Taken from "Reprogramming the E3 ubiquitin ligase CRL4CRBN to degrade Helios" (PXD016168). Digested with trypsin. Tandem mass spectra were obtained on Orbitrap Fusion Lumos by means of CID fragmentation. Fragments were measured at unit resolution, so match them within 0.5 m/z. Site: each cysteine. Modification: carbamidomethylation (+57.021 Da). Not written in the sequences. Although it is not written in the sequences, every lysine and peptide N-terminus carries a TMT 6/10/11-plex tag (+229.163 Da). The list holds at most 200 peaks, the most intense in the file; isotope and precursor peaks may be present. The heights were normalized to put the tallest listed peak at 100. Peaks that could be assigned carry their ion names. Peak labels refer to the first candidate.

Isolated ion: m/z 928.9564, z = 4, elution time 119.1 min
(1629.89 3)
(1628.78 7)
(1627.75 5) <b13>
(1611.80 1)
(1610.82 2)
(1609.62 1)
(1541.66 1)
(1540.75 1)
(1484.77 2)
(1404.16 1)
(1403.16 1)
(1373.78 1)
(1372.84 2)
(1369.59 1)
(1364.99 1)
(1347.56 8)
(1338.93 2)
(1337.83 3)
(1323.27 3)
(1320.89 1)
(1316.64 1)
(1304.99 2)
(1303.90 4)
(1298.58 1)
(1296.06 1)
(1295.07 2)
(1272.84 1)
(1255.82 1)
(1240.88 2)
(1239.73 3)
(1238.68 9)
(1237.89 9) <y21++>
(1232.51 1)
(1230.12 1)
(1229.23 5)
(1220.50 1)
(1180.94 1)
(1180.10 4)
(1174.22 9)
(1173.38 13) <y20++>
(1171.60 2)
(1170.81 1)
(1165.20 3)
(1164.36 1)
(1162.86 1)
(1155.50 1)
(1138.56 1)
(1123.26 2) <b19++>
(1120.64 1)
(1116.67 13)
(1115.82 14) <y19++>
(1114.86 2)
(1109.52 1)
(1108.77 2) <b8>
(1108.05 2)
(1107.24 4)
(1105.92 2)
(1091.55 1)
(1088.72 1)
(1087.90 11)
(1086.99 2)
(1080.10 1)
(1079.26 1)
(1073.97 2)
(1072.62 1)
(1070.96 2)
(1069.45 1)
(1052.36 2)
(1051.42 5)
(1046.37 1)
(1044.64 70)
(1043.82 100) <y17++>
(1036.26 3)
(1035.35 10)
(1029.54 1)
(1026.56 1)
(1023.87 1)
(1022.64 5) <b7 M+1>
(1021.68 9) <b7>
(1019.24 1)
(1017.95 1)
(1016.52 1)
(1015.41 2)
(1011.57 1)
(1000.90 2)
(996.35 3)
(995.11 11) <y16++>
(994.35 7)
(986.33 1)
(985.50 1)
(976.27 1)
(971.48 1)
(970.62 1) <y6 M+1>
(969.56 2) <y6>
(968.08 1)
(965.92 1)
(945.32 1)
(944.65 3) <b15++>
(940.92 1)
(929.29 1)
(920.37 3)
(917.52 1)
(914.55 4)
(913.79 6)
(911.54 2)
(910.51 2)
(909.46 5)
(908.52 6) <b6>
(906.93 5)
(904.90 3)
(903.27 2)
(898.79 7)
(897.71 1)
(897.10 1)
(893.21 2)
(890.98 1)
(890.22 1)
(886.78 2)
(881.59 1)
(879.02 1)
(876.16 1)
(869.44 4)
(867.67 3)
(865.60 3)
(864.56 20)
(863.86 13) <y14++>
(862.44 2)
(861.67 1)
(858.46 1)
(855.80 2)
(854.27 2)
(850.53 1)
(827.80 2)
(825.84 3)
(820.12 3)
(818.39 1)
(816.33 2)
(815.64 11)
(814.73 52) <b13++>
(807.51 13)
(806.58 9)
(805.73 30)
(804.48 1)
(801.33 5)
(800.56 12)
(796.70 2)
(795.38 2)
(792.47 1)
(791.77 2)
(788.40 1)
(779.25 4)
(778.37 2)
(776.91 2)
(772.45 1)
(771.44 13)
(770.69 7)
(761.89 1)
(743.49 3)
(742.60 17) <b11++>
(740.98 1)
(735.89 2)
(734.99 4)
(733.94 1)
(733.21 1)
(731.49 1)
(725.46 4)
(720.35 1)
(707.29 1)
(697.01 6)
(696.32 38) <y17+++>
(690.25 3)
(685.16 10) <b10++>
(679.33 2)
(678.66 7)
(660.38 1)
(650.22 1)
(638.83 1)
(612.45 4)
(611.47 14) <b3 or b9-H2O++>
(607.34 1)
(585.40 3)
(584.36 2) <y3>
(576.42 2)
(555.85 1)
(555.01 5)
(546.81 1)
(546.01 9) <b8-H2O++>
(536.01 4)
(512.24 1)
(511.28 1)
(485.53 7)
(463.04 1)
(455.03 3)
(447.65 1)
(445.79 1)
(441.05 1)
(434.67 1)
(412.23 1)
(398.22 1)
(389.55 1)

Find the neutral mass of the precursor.
First m/z − 1.00728, then × 4: 3711.796 Da.

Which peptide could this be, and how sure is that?
HEDPSIISMEDGSPYVNGSLGEVTPCQHAK
Conf.: very high

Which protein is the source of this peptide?
Nucleolar protein 8 (NOL8, Q76FK4), residues 605 to 634.

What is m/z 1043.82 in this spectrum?
The ion y17++ accounts for m/z 1043.82: the last 17 residues (PYVNGSLGEVTPCQHAK), charge 2+.

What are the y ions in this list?
y3, y6, y14, y16, y17, y19, y20 and y21.